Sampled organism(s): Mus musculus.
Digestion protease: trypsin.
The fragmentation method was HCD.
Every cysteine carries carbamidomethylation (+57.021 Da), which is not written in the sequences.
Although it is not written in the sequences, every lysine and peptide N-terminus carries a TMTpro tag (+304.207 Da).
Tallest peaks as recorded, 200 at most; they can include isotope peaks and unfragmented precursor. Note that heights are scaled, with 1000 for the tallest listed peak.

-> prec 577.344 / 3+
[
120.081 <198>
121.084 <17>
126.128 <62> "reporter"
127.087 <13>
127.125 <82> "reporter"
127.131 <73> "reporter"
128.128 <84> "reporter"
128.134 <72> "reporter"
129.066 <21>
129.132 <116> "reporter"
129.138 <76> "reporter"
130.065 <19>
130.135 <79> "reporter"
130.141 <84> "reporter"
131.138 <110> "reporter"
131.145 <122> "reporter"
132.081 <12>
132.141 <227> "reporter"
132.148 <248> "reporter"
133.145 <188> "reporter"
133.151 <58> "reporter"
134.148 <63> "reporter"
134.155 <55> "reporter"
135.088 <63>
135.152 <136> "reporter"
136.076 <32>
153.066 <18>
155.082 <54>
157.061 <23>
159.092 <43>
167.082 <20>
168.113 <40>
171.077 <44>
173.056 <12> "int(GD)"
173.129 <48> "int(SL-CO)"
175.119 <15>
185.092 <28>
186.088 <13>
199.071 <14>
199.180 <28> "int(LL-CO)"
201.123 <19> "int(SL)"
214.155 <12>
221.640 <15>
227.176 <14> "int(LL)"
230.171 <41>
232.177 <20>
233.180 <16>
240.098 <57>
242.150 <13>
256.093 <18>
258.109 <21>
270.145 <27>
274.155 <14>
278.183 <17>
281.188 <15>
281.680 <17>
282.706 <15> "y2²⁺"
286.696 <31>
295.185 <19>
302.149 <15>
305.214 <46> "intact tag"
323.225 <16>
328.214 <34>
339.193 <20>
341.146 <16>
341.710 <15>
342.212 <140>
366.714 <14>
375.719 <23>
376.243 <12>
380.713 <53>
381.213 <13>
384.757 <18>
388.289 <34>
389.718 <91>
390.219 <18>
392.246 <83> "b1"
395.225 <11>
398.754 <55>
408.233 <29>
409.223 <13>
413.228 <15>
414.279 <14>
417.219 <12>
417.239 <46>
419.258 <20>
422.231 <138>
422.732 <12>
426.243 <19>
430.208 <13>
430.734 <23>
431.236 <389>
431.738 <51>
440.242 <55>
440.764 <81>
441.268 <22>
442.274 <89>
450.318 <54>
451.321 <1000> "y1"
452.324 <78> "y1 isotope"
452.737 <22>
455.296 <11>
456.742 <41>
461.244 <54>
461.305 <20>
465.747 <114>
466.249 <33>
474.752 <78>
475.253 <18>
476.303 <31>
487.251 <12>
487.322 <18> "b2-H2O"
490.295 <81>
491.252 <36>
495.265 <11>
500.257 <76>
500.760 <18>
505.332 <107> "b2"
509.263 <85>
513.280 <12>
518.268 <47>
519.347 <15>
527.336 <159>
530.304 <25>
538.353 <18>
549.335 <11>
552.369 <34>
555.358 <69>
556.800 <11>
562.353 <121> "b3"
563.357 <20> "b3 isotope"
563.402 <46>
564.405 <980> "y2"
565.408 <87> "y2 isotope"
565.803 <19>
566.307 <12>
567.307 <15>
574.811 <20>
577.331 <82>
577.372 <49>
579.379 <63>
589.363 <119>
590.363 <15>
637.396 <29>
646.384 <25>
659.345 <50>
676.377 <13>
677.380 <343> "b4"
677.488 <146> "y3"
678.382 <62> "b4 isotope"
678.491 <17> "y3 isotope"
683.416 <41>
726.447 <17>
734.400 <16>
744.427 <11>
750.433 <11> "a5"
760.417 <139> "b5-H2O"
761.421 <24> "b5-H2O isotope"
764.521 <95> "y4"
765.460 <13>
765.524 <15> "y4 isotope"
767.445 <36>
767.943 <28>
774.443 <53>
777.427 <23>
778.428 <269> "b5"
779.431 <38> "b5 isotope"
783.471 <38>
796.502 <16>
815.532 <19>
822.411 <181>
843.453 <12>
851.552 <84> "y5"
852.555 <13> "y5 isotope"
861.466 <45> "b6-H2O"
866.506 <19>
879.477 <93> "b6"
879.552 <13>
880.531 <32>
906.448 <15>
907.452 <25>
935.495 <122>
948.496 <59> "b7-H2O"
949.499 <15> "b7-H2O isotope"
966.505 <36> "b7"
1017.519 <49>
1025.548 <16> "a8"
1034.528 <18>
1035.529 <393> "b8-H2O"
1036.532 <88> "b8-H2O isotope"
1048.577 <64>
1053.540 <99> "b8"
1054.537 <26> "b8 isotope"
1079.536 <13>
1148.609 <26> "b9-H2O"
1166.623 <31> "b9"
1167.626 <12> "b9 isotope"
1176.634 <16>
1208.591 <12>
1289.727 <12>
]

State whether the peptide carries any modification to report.
No, nothing to report.

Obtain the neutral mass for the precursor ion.
It comes to 1729.010 Da, via (m/z − 1.00728) × 3.

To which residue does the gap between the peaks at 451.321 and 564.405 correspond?
The distance between the peaks is 113.084, which fits the residue mass of leucine or isoleucine (L/I), 113.084.

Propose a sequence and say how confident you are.
SIGDTTSSLLK, probability 99%